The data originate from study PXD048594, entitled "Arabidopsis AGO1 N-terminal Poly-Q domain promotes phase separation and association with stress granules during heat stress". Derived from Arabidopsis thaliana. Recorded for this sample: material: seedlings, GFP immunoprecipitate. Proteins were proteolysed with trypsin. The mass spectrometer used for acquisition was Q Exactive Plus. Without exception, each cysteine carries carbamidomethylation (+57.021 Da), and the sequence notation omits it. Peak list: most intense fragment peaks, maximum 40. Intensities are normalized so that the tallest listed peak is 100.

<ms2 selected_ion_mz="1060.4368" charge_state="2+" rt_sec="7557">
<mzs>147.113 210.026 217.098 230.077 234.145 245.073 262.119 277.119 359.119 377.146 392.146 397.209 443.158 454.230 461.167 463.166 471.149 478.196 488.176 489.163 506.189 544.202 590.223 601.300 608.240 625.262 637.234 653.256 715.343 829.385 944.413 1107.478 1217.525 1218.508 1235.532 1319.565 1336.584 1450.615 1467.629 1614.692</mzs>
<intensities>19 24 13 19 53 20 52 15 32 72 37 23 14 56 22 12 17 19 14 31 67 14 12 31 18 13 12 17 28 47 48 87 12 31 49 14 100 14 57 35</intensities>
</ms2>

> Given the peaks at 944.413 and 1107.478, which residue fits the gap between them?
Observed 163.065, residue mass 163.063, matched to tyrosine (Y).

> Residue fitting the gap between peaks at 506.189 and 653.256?
The match is phenylalanine (F): gap 147.067, residue mass 147.068.

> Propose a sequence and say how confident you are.
FNDEFMTQYDNNFGYSK - firm

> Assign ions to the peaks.
y1 147.113, ND internal 230.077, y2 234.145, b2 262.119, EF internal 277.119, NDE internal 359.119, b3 377.146, DEF internal 392.146, y3 397.209, y4 454.230, a4 478.196, b4-H2O 488.176, b4-NH3 489.163, b4 506.189, y5 601.300, a5 625.262, b5 653.256, y6 715.343, y7 829.385, y8 944.413, y9 1107.478, y10-H2O 1217.525, y10-NH3 1218.508, y10 1235.532, y11-NH3 1319.565, y11 1336.584, y12 1467.629, y13 1614.692

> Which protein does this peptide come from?
Glutamate--glyoxylate aminotransferase 1 (GGAT1, Q9LR30), residues 464 to 480.

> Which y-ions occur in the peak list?
y1, y2, y3, y4, y5, y6, y7, y8, y9, y10, y11, y12 and y13.